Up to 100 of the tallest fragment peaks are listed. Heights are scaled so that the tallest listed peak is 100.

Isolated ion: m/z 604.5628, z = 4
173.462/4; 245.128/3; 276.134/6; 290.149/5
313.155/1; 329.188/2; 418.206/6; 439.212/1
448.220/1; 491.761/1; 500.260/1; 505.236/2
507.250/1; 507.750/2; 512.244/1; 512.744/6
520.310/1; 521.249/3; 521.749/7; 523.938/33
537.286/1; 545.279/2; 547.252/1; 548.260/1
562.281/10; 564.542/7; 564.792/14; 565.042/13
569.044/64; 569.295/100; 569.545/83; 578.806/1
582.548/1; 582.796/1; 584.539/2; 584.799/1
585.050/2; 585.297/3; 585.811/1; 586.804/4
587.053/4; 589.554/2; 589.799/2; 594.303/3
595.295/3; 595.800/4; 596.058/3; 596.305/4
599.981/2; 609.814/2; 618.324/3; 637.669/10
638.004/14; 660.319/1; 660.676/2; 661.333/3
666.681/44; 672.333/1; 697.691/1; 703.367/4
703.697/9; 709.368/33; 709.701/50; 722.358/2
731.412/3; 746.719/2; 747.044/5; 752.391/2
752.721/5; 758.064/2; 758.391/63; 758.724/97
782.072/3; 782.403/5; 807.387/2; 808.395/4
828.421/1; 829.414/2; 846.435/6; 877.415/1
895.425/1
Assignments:
y4	520.310
y5^2 +H	329.188
y10^2	578.806
y12^3 +AD	448.220
y13^3 +R	500.260
y14^3 +A	523.938
y15^3 +D	562.281
y16^3 +L	599.981
y17^3 +L	637.669
y18^3 +S	666.681
y19^3 +Q	709.368
y20^3 +F	758.391
y20^4	569.044
y21^3 +A	782.072
y21^4	586.804
b3 +AAF	290.149
b4 +Q	418.206
b5 +S	505.236
b6 +L	618.324
b7 +L	731.412
b8 +D	846.435
b10^2 +AR	537.286
b8-18	828.421
b8-17	829.414
y20^4 M+1	569.295
y20^4 M+2	569.545
y21^4 M+1	587.053
y17^3 M+1	638.004
y19^3 M+1	709.701
y20^3 M+1	758.724
y21^3 M+1	782.403
Likeliest peptide: AAFQSLLDARADEAALDHPYLK
How sure: very strong, 99%
PTMs: none
Bonds covered: 13 of 21
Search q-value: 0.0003
Protein's organism: Mus musculus
Order taken from the database: A11-D12, E13-D17, P19-K22

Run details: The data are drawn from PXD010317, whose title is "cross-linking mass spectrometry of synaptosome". The sample under study is from Mus musculus. Sample conditions: run type: fraction series; strain: C57BL/6; material: hippocampus; extract: synaptosome fraction; treatment: DSSO cross-linking; fraction: SCX fraction 17. Proteins were digested with trypsin. Instrument and fragmentation method: LTQ Orbitrap Elite, CID.